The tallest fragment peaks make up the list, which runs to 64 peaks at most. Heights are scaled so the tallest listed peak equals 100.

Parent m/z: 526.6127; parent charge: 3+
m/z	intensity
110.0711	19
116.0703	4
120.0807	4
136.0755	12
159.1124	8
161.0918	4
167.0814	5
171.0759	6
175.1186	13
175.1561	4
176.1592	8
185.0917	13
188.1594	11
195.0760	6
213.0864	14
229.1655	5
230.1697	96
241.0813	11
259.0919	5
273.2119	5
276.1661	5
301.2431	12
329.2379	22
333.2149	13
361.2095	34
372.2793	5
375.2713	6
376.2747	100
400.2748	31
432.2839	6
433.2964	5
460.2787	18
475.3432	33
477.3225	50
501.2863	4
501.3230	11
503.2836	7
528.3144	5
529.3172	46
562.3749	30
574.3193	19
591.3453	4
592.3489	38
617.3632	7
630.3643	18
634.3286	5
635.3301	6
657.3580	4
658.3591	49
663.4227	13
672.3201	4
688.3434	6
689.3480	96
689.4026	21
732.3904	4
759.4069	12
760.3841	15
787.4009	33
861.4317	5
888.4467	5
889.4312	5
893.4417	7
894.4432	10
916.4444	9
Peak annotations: {"230.17": "intact tag", "333.21": "a1", "361.21": "b1", "376.27": "y1", "432.28": "a2", "460.28": "b2", "477.32": "y2", "574.32": "b3", "592.35": "y3", "672.32": "b4-NH3", "689.35": "b4", "689.40": "y4", "732.39": "a5", "760.38": "b5", "861.43": "a6", "889.43": "b6"}
Call: [TMT6plex]-MVNDAEPDTK[TMT6plex] - 99%
Monoisotopic mass: 1576.8173 Da; Error: -0.6 ppm; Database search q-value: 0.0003; Protein match: ATP-dependent RNA helicase DDX18 (DDX18, Q9NVP1); Taxon: Homo sapiens; Observed mass: 1576.816 Da; Stretches of unproven order: none

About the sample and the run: Species sampled: Homo sapiens. The protease here was trypsin. The instrument used was Q Exactive.